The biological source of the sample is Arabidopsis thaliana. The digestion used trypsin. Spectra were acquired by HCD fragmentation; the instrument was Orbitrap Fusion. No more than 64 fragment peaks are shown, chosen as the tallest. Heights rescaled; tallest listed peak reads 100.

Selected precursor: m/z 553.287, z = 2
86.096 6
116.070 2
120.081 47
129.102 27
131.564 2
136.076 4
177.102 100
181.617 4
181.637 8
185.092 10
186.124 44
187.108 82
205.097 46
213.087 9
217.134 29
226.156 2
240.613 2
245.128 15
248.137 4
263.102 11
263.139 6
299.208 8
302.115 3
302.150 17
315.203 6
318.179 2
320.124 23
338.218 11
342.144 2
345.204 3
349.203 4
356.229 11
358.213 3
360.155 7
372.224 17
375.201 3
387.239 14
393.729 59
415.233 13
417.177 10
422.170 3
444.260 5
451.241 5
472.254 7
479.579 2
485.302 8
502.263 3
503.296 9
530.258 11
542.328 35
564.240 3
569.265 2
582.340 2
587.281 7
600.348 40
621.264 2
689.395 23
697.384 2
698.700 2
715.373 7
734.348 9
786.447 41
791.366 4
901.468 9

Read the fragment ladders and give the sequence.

The 2+ precursor at m/z 553.287 corresponds to a neutral mass of 1104.559 Da.

y ladder, starting at 19.018 for water plus a proton, read from the C-terminus:
y2 187.108: +168.090 = a gap (could be A + P, in either order)
y3 315.203: +128.095 = K
y4 372.224: +57.021 = G
y5 485.302: +113.078 = L/I
y6 542.328: +57.026 = G
y7 689.395: +147.067 = F
y8 786.447: +97.052 = P
y9 901.468: +115.021 = D
What remains between the final y ion and the whole peptide (MH+)? 204.10 = a gap (could be F + G, in either order)

b ladder from the N-terminus, baseline proton = 1.007:
b2 205.097: +204.090 = a gap (could be F + G, in either order)
b3 320.124: +115.027 = D
b4 417.177: +97.053 = P
b5 564.240: +147.063 = F
b6 621.264: +57.024 = G
b7 734.348: +113.084 = L/I
b8 791.366: +57.018 = G
Delta mass, final b ion to full peptide (MH+ minus water): 296.19 = an unresolved gap

These singly charged ions give only part of the sequence: [204.090]DPFGLGK[168.090]. Leu and Ile weigh the same, so both are written L.

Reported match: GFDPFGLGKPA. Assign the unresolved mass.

204.090: GF, 204.090 by calculation
168.090: PA, 168.090 by calculation
Whole peptide: calculated 1104.560 Da, measured 1104.559.

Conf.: 0.99
Peak labels:
L/I immonium	86.096
F immonium	120.081
a2	177.102
int(DP-CO)	185.092
int(GK)	186.124
y2	187.108
b2	205.097
int(DP)	213.087
int(PF-CO)	217.134
int(KP)	226.156
int(PF)	245.128
int(FD)	263.102
int(LGK)	299.208
b3-H2O	302.115
int(PFG)	302.150
y3	315.203
int(FGL)	318.179
b3	320.124
y7^2+	345.204
int(GLGK)	356.229
int(FDP)	360.155
y4	372.224
int(FGLG)	375.201
y8^2+	393.729
int(PFGL)	415.233
b4	417.177
y9^2+	451.241
int(PFGLG)	472.254
y5	485.302
y6	542.328
b5	564.240
int(PFGLGK)	600.348
b6	621.264
y7	689.395
b7	734.348
y8	786.447
b8	791.366
y9	901.468